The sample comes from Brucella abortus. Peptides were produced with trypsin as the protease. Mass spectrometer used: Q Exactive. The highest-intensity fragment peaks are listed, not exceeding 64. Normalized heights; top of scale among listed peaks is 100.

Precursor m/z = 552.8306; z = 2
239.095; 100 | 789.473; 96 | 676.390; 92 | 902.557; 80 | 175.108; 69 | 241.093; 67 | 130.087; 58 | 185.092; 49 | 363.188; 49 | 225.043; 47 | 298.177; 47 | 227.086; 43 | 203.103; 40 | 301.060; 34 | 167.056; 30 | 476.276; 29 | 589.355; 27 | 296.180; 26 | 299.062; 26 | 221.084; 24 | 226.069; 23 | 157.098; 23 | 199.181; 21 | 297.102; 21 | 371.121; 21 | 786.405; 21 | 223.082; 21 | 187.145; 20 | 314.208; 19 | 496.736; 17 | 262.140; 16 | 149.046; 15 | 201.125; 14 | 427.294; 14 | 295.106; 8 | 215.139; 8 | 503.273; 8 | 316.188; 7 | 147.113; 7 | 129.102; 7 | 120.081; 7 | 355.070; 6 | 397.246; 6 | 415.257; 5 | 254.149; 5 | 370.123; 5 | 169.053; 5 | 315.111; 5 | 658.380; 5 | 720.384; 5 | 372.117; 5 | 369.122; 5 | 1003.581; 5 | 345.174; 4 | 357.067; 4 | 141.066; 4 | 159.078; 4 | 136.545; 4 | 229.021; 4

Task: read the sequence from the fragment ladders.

The precursor m/z of 552.8306 at charge 2+ translates to a neutral mass of 1103.647 Da.

y ions, from the C-terminus, starting at water plus a proton (19.018):
y1 147.113: +128.095 = K
y2 262.140: +115.027 = D
y3 363.188: +101.048 = T
y4 476.276: +113.088 = L/I
y5 589.355: +113.079 = L/I
y6 676.390: +87.035 = S
y7 789.473: +113.083 = L/I
y8 902.557: +113.084 = L/I
Spacing between the final y ion and MH+: 202.10 = a gap (could be A + M, or T + T, in either order)

b-ion ladder, read starting at the N-terminus, from a single proton (1.007):
b2 203.103: +202.096 = a gap (could be A + M, or T + T, in either order)
b3 316.188: +113.085 = L/I

Sequence with mass gaps: (202.096 Da)LLSLLTDK. Read L as L or I.

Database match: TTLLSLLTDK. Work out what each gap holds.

202.096 Da is TT, whose residues add up to 202.095.
Calculated mass 1103.644 Da; observed 1103.647 Da.

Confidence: 99%
Interpreted peaks:
- 147.113: y1
- 262.140: y2
- 363.188: y3
- 476.276: y4
- 589.355: y5
- 676.390: y6
- 789.473: y7
- 902.557: y8
- 203.103: b2
- 316.188: b3
- 129.102: y1-H2O
- 130.087: y1-NH3
- 345.174: y3-H2O
- 658.380: y6-H2O
- 185.092: b2-H2O
- 298.177: b3-H2O
- 175.108: a2
- 187.145: internal-TL-CO
- 201.125: internal-LS
- 215.139: internal-TL
- 314.208: internal-LLS
- 415.257: internal-TLLS
- 427.294: internal-LLSL